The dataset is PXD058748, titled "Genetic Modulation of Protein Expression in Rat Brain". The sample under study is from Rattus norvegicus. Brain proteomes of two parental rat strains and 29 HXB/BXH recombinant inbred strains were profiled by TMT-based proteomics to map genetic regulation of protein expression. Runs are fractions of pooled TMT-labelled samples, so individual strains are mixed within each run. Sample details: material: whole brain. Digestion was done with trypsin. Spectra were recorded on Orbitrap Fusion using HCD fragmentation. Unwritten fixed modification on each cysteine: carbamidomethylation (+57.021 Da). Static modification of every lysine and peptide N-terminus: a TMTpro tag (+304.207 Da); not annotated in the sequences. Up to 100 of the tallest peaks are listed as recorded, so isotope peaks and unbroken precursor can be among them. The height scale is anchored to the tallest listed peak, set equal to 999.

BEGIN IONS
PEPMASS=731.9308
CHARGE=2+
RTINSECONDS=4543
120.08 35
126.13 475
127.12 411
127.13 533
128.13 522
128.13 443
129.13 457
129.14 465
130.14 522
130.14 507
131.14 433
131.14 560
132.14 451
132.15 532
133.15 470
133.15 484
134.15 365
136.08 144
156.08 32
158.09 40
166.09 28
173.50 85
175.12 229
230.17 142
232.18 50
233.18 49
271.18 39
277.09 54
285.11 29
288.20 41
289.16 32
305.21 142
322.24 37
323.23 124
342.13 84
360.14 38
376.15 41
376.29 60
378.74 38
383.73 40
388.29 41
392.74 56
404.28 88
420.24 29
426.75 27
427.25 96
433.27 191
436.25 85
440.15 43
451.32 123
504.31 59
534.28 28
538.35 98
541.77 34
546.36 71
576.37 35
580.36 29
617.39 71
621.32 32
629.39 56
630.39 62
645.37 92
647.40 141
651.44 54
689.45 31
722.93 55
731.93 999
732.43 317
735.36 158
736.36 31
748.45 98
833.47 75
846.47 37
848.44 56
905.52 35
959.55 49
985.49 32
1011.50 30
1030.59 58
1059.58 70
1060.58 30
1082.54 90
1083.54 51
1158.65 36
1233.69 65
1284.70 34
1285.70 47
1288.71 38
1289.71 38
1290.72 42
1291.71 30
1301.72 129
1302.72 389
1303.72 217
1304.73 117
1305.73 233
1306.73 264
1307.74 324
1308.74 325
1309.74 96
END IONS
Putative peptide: QALSEVTAALR
Certainty: 99%
Elemental formula: C57[13C]7H112N16[15N]2O20
Theoretical neutral mass: 1461.8476 Da
Mass error: -0.4 ppm
Cleavages seen: 6 of 10
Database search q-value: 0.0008
Observed mass: 1461.847 Da
Residues the ladder does not order: S4-E5, V6-A9
Peak assignments:
- y1, 175.12
- y2, 288.20
- y6, 630.39
- y8, 846.47
- y9, 959.55
- y10, 1030.59
- b1, 433.27
- b2, 504.31
- b3, 617.39
- b5, 833.47
- y1-NH3, 158.09
- y2-NH3, 271.18
- parent-H2O++, 722.93
- parent++, 731.93
- cleaved tag, 305.21
- reporter ion, 126.13
- reporter ion, 127.12
- reporter ion, 127.13
- reporter ion, 128.13
- reporter ion, 128.13
- reporter ion, 129.13
- reporter ion, 129.14
- reporter ion, 130.14
- reporter ion, 130.14
- reporter ion, 131.14
- reporter ion, 131.14
- reporter ion, 132.14
- reporter ion, 132.15
- reporter ion, 133.15
- reporter ion, 133.15
- reporter ion, 134.15
- parent++ 13C, 732.43